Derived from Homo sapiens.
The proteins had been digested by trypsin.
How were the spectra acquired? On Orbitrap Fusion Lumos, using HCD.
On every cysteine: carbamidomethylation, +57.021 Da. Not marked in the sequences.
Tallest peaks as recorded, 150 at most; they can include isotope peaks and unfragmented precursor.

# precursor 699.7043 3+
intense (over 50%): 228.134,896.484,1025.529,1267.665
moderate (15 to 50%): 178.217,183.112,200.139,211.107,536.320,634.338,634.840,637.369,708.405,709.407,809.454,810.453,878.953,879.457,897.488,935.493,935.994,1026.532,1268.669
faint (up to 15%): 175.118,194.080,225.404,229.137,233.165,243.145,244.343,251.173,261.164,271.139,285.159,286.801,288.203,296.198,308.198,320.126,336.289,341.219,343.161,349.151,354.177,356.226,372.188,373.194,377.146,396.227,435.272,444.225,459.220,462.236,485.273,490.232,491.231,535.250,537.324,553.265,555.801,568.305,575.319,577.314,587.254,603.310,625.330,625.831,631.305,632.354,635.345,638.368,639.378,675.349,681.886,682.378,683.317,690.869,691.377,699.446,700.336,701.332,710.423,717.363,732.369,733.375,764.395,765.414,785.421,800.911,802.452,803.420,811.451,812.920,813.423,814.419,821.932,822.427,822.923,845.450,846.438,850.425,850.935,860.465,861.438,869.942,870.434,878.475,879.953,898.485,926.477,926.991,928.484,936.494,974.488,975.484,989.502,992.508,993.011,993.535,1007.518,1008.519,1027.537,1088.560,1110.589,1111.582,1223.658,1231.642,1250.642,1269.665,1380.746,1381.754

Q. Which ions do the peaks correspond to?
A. 175.118 -> y1, 200.139 -> a2, 211.107 -> b2-NH3, 228.134 -> b2, 229.137 -> b2 isotope, 285.159 -> NLG internal, 288.203 -> y2, 320.126 -> GDF internal, 341.219 -> b3, 343.161 -> LGGD internal, 354.177 -> K[GG]E-H2O internal, 372.188 -> K[GG]E internal, 373.194 -> K[GG]E internal isotope, 377.146 -> GGDF internal, 396.227 -> y7-H2O(2+), 435.272 -> y3, 459.220 -> K[GG]ES internal, 485.273 -> IK[GG]E internal, 536.320 -> y4, 537.324 -> y4 isotope, 553.265 -> b6-NH3, 625.330 -> y10-H2O(2+), 625.831 -> y10-H2O(2+) isotope, 634.338 -> y10(2+), 634.840 -> y10(2+) isotope, 635.345 -> y10(2+) 2nd isotope, 637.369 -> y5, 638.368 -> y5 isotope, 690.869 -> y11(2+), 691.377 -> y11(2+) isotope, 708.405 -> y6, 709.407 -> y6 isotope, 717.363 -> b7, 809.454 -> y7, 810.453 -> y7 isotope, 811.451 -> y7 2nd isotope, 812.920 -> y13-H2O(2+), 813.423 -> b8-NH3, 814.419 -> b8-NH3 isotope, 821.932 -> y13(2+), 822.427 -> y13(2+) isotope, 822.923 -> y13(2+) 2nd isotope, 850.425 -> y14(2+), 850.935 -> y14(2+) isotope, 869.942 -> y15-H2O(2+), 878.475 -> y8-H2O, 878.953 -> y15(2+), 879.457 -> y15(2+) isotope, 879.953 -> y15(2+) 2nd isotope, 896.484 -> y8, 897.488 -> y8 isotope, 898.485 -> y8 2nd isotope, 926.477 -> y16-H2O(2+), 926.991 -> y16-NH3(2+), 935.493 -> y16(2+), 935.994 -> y16(2+) isotope, 936.494 -> y16(2+) 2nd isotope, 992.508 -> y17(2+), 993.011 -> y17(2+) isotope, 1007.518 -> y9-H2O, 1008.519 -> y9-H2O isotope, 1025.529 -> y9, 1026.532 -> y9 isotope, 1027.537 -> y9 2nd isotope, 1250.642 -> y10-NH3, 1267.665 -> y10, 1268.669 -> y10 isotope, 1269.665 -> y10 2nd isotope, 1380.746 -> y11, 1381.754 -> y11 isotope

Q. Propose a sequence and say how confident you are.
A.
* LNLGGDFIK[GG]ESTATTFLR [99%]

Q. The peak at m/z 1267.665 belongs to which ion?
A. The peak at m/z 1267.665 is y10: the last 10 residues (KESTATTFLR), charge 1+.